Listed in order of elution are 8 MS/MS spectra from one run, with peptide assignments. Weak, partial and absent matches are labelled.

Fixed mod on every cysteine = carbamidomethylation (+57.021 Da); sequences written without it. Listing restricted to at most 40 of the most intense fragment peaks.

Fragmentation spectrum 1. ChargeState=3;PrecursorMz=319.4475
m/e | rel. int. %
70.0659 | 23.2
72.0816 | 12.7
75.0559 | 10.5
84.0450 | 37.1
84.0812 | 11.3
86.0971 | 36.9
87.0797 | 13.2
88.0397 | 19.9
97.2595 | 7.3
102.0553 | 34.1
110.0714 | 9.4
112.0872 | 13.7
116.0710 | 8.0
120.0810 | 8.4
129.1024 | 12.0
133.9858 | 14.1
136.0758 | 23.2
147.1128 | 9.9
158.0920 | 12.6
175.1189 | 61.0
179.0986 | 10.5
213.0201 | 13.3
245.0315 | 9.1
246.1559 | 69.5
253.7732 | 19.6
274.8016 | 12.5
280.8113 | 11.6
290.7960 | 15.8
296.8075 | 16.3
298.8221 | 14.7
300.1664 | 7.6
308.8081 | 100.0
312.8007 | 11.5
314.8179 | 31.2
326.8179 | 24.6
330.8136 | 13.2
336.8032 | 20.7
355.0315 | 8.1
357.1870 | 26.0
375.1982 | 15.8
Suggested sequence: GQDLDEAR with an iron(III) ion in place of three protons (+52.911 Da); the site is not settled
Confidence: low, 40%
Also possible: other - low, 60%
Peak annotations: imm(E-18) (84.0450), imm(L/I) (86.0971), imm(D) (88.0397), imm(E) (102.0553), imm(R-17) (112.0872), a2 (158.0920), y1 (175.1189), y3-18(2+) (179.0986), y2 (246.1559), y3-18 (357.1870), y3 (375.1982)

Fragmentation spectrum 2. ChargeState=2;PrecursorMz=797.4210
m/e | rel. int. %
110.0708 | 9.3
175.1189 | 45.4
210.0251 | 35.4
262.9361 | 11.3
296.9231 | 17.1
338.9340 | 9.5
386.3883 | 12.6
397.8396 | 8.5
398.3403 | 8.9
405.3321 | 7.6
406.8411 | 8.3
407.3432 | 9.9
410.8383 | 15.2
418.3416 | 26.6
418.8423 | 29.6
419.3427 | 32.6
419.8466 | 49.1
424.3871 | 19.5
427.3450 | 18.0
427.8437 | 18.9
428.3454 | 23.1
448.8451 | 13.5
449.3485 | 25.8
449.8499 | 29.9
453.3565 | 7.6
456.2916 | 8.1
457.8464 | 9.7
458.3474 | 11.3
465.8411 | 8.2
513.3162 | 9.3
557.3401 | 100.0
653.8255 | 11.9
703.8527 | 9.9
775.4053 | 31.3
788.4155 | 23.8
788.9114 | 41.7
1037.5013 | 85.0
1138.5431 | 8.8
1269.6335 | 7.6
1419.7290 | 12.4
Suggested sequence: unidentified

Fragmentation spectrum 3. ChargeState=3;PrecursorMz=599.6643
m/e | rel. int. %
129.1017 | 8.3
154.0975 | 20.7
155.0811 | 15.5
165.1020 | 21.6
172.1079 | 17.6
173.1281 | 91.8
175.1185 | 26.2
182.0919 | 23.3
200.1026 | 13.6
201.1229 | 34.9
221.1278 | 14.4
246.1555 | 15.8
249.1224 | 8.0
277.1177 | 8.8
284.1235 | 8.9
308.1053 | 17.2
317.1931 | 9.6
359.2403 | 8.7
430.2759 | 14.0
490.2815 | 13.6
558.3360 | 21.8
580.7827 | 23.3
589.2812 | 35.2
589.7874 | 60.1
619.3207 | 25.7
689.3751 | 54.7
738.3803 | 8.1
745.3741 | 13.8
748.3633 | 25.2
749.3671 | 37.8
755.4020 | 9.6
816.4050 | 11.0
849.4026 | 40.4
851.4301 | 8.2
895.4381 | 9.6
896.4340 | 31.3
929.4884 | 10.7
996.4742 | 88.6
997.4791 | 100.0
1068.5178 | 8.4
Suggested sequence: ITANQNLIIAGVPESQ[+0.9840]K
Confidence: medium, 80%
Also possible: other - very low, 20%
Peak annotations: y1-18 (129.1017), y5 (589.2812), b7-17 (738.3803), y7 (745.3741), b7 (755.4020), y8 (816.4050), y9 (929.4884)

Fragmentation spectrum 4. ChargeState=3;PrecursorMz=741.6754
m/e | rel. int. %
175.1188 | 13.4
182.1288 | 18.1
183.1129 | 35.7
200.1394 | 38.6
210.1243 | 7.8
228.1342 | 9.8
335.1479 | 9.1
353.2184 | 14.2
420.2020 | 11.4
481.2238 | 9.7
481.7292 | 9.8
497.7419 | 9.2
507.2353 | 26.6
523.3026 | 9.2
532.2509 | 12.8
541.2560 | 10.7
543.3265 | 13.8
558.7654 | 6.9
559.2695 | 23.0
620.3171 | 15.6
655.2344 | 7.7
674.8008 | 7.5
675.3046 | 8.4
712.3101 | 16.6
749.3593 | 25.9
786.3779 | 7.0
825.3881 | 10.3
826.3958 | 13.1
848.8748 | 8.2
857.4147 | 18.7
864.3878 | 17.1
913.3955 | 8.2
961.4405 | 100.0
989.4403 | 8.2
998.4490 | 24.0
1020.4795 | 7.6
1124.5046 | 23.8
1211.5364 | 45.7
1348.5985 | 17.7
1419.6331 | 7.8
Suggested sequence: unknown

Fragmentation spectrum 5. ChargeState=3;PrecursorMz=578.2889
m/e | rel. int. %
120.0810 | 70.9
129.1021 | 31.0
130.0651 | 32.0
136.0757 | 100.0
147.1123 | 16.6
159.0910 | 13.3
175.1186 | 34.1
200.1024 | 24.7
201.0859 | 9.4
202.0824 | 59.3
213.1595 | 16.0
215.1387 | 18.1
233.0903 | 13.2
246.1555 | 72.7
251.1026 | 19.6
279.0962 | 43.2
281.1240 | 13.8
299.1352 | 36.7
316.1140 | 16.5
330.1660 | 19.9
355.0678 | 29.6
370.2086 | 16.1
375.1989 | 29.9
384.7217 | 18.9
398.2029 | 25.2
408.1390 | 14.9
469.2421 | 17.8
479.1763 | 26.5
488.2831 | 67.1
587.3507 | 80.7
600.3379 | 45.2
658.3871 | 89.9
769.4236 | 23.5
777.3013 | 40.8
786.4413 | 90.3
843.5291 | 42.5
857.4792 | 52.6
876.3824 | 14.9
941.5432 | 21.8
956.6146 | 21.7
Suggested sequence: unidentified

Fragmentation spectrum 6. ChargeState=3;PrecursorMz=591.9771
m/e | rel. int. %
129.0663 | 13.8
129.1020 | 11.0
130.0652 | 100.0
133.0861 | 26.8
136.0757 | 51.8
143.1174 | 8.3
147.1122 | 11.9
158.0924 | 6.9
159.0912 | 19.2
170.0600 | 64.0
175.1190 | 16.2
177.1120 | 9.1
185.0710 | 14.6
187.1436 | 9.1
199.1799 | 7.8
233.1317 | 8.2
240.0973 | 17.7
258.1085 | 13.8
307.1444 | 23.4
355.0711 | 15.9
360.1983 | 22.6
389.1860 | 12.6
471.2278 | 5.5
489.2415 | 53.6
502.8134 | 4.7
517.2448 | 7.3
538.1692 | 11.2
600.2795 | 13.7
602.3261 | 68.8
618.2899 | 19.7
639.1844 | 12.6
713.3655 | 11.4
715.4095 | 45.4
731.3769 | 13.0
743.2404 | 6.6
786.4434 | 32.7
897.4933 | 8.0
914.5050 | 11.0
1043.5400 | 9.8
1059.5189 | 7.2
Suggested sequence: unidentified

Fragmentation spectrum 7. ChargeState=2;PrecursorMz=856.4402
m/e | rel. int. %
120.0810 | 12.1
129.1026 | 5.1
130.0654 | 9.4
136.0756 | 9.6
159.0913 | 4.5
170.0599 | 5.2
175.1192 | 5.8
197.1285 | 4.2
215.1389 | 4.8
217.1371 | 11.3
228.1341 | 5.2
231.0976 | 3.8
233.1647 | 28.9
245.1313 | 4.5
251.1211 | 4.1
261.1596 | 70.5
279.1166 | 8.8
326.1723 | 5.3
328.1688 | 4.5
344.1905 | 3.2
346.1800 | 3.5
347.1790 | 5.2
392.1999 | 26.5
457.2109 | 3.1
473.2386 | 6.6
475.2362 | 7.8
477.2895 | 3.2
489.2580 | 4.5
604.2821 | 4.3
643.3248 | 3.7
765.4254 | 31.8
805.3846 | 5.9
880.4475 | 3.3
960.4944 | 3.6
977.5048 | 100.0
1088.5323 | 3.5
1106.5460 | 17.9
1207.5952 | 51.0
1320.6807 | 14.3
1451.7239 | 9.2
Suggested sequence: no confident match

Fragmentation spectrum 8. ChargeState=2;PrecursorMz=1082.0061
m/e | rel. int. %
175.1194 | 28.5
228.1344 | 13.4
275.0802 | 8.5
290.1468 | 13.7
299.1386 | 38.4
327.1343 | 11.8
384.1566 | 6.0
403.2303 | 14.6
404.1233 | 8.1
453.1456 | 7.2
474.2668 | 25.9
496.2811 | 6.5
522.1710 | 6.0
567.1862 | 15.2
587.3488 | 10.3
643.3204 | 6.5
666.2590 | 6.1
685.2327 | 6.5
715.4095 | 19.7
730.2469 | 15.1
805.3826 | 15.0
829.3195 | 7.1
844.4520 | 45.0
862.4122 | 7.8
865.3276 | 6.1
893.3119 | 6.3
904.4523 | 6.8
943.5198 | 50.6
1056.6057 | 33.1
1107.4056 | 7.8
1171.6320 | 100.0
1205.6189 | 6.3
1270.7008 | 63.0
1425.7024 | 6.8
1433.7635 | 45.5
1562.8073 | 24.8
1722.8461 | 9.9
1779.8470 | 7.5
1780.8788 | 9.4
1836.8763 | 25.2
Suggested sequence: unassigned

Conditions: The enzyme used for digestion was trypsin. The technique used to fragment the peptides was HCD.